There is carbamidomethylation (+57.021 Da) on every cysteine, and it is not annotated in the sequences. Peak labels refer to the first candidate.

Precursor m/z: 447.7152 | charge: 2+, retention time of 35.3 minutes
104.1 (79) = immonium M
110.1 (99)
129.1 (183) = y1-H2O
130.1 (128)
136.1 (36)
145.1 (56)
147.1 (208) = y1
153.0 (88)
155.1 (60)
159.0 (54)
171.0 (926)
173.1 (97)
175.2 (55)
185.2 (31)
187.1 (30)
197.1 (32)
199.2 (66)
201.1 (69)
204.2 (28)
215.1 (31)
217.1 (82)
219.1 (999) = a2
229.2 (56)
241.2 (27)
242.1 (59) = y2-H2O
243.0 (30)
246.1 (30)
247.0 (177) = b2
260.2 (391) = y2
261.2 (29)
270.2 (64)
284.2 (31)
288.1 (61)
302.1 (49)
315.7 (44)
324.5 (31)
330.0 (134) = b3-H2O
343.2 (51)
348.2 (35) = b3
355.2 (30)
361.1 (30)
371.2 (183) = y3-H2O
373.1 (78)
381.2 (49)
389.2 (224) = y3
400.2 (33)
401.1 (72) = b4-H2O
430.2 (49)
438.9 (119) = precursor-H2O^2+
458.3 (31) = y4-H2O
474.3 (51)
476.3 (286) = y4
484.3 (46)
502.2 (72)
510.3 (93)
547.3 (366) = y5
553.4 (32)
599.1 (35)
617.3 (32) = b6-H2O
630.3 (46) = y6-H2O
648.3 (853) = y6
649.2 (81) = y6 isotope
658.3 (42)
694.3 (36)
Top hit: DMTASELK
Reliability: 0.99
Backbone bonds with an ion: 6 of 7; Residues the ladder does not order: D1-M2

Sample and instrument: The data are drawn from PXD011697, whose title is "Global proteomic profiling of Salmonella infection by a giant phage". Sample organism: Salmonella phage SPN3US. Sample details: material: cells; medium: M9CA medium with glucose. Proteolytic enzyme: trypsin. The spectra were recorded on Orbitrap Fusion Lumos. Low-resolution MS/MS; allow 0.5 m/z on fragment masses.